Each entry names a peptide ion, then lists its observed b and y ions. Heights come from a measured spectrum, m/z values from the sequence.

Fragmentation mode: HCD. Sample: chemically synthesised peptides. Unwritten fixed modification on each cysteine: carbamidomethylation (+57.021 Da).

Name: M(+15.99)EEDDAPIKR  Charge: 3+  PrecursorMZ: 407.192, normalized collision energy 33
152.11(1) "y2²⁺"
175.12(32) "y1"
208.65(1) "y3²⁺"
257.18(88) "y4²⁺"
277.09(7) "b2"
292.70(45) "y5²⁺"
303.21(36) "y2"
350.21(9) "y6²⁺"
406.13(3) "b3"
407.72(11) "y7²⁺"
416.30(48) "y3"
472.25(6) "y8²⁺"
513.35(100) "y4"
521.15(3) "b4"
536.77(2) "y9²⁺"
584.39(16) "y5"
636.18(5) "b5"
699.41(7) "y6"
707.22(1) "b6"
814.44(6) "y7"
943.48(1) "y8"

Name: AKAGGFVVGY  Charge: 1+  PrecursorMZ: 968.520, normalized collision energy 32
182.08(4) "y1"
200.14(20) "b2"
239.10(6) "y2"
271.18(3) "b3"
328.20(5) "b4"
338.17(9) "y3"
385.22(11) "b5"
532.29(51) "b6"
631.36(100) "b7"
730.42(67) "b8"
769.39(4) "y8"
787.45(16) "b9"
897.48(3) "y9"

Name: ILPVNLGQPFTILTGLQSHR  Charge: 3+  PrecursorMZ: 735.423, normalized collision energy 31
175.12(34) "y1"
227.18(41) "b2"
399.21(18) "y3"
399.71(8) "y7²⁺"
527.27(24) "y4"
640.35(7) "y5"
685.38(60) "y12²⁺"
697.37(56) "y6"
777.92(22) "y14²⁺"
798.42(100) "y7"
834.47(8) "y15²⁺"
891.49(29) "y16²⁺"
911.51(68) "y8"
941.02(8) "y17²⁺"
989.55(43) "y18²⁺"
1024.59(23) "y9"
1125.64(31) "y10"
1369.76(78) "y12"
1554.84(10) "y14"

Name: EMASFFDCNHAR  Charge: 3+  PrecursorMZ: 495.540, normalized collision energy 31
175.12(16) "y1"
246.16(18) "y2"
261.09(4) "b2"
329.15(29) "y5²⁺"
386.66(36) "y6²⁺"
460.20(100) "y7²⁺"
497.26(7) "y4"
533.73(59) "y8²⁺"
577.25(40) "y9²⁺"
612.76(28) "y10²⁺"
657.29(33) "y5"
772.32(68) "y6"
919.38(51) "y7"
1066.45(5) "y8"

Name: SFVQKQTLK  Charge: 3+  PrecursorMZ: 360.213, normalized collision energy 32
147.11(100) "y1"
235.11(35) "b2"
260.20(28) "y2"
309.20(5) "y5²⁺"
334.18(2) "b3"
361.24(46) "y3"
373.23(8) "y6²⁺"
422.77(17) "y7²⁺"
489.30(34) "y4"
496.30(3) "y8²⁺"
617.40(70) "y5"
745.46(31) "y6"
844.53(3) "y7"

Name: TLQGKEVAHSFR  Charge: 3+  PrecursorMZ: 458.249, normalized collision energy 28
175.12(5) "y1"
215.14(34) "b2"
273.64(19) "y4²⁺"
309.16(6) "y5²⁺"
322.19(5) "y2"
343.20(5) "b3"
358.70(5) "y6²⁺"
378.72(1) "b7²⁺"
409.22(28) "y3"
423.22(5) "y7²⁺"
482.76(3) "b9²⁺"
487.26(9) "y8²⁺"
515.78(83) "y9²⁺"
526.28(1) "b10²⁺"
528.31(1) "b5"
546.28(28) "y4"
579.80(100) "y10²⁺"
617.32(27) "y5"
636.35(12) "y11²⁺"
657.36(5) "b6"
716.38(14) "y6"
756.43(4) "b7"
827.46(6) "b8"
845.43(17) "y7"
973.52(2) "y8"
1030.54(2) "y9"

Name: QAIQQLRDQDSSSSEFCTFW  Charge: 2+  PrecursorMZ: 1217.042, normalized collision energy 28
200.10(48) "b2"
205.10(66) "y1"
313.19(71) "b3"
352.17(100) "y2"
441.25(23) "b4"
453.21(13) "y3"
569.30(16) "b5"
613.24(31) "y4"
682.39(10) "b6"
685.84(5) "b12²⁺"
729.35(10) "b13²⁺"
760.31(16) "y5"
837.39(44) "b15²⁺"
838.49(33) "b7"
910.92(33) "b16²⁺"
953.52(33) "b8"
990.94(13) "b17²⁺"
1041.46(9) "b18²⁺"
1081.57(34) "b9"
1196.60(69) "b10"
1283.63(27) "b11"
1370.67(32) "b12"
1457.70(27) "b13"
1544.73(19) "b14"
1673.77(52) "b15"
1751.70(16) "y14"
1820.84(29) "b16"
1864.78(7) "y15"
1980.87(9) "b17"
1992.84(4) "y16"

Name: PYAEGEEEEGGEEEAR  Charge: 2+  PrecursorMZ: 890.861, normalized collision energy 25
261.12(100) "b2"
332.16(28) "b3"
461.20(51) "b4"
747.33(47) "y7"
760.80(27) "y14²⁺"
842.33(35) "y15²⁺"
876.37(40) "y8"
1005.41(43) "y9"
1034.39(32) "b9"
1134.45(92) "y10"
1320.52(48) "y12"
1449.56(42) "y13"
1520.60(43) "y14"

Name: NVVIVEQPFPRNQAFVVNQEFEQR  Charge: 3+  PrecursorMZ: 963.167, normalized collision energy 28
175.12(4) "y1"
214.12(75) "b2"
303.18(8) "y2"
313.19(100) "b3"
426.27(44) "b4"
432.22(3) "y3"
475.72(1) "y7²⁺"
525.25(1) "y8²⁺"
525.34(14) "b5"
574.79(1) "y9²⁺"
579.29(6) "y4"
648.32(1) "y10²⁺"
654.38(8) "b6"
708.33(4) "y5"
761.41(1) "b13²⁺"
782.44(5) "b7"
796.93(1) "b14²⁺"
836.39(3) "y6"
870.47(1) "b15²⁺"
879.49(1) "b8"
882.94(1) "y14²⁺"
920.00(1) "b16²⁺"
931.47(14) "y15²⁺"
950.43(12) "y7"
1005.00(3) "y16²⁺"
1026.55(1) "b18²⁺"
1026.56(1) "b9"
1049.50(11) "y8"
1053.53(66) "y17²⁺"
1117.56(17) "y18²⁺"
1148.57(5) "y9"
1182.08(35) "y19²⁺"
1231.61(43) "y20²⁺"
1288.16(39) "y21²⁺"
1293.16(1) "b22²⁺"
1295.64(4) "y10"
1337.69(24) "y22²⁺"
1366.68(2) "y11"
1592.85(1) "b14"

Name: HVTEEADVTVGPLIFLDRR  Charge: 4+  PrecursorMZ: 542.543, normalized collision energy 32
175.12(11) "y1"
237.13(19) "b2"
298.64(3) "b5²⁺"
331.22(24) "y2"
338.18(4) "b3"
391.67(4) "b7²⁺"
410.25(3) "y6²⁺"
467.22(11) "b4"
491.73(4) "b9²⁺"
515.31(12) "y8²⁺"
543.82(73) "y9²⁺"
559.33(3) "y4"
593.36(54) "y10²⁺"
596.27(30) "b5"
643.88(100) "y11²⁺"
667.30(14) "b6"
693.42(13) "y12²⁺"
750.93(13) "y13²⁺"
782.33(51) "b7"
881.40(8) "b8"

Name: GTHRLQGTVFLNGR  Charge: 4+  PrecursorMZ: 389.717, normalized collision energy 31
159.08(9) "b2"
175.12(59) "y1"
232.14(19) "y2"
346.18(100) "y3"
347.19(27) "b6²⁺"
375.70(11) "b7²⁺"
426.23(53) "b8²⁺"
442.24(9) "b12³⁺"
452.24(6) "b4"
459.27(50) "y4"
475.76(29) "b9²⁺"
500.28(2) "y13³⁺"
549.30(18) "b10²⁺"
565.32(4) "b5"
606.34(8) "y5"
693.38(7) "b6"
750.40(6) "b7"
851.45(14) "b8"
950.52(16) "b9"